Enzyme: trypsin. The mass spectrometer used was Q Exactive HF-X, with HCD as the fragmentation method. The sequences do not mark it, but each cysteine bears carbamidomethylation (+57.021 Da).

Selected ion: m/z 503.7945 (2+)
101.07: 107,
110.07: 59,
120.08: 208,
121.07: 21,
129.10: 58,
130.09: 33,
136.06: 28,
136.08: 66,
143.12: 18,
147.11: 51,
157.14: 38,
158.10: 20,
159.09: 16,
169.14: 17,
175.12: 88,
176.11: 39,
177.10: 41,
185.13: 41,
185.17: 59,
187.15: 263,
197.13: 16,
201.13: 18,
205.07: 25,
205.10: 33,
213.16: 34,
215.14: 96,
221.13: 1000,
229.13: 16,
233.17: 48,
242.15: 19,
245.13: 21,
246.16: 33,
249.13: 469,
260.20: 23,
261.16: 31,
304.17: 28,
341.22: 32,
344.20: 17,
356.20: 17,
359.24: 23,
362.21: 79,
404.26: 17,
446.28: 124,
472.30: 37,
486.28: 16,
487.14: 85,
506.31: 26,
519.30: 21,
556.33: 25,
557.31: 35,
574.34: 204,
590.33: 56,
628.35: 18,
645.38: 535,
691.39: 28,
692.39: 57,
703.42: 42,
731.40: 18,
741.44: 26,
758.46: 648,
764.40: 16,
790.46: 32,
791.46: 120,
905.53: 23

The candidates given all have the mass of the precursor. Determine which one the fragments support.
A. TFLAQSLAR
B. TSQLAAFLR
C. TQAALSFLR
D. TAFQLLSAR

TFLAQSLAR, listed as A.

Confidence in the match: 99%
Fragment ions: 175.12 -> y1; 246.16 -> y2; 359.24 -> y3; 446.28 -> y4; 574.34 -> y5; 645.38 -> y6; 758.46 -> y7; 905.53 -> y8; 249.13 -> b2; 362.21 -> b3; 158.10 -> y1-NH3; 229.13 -> y2-NH3; 556.33 -> y5-H2O; 557.31 -> y5-NH3; 628.35 -> y6-NH3; 741.44 -> y7-NH3; 344.20 -> b3-H2O; 221.13 -> a2; 157.14 -> internal-LA-CO; 185.13 -> internal-LA; 201.13 -> internal-SL; 233.17 -> internal-FL-CO; 261.16 -> internal-FL; 101.07 -> immonium Q; 120.08 -> immonium F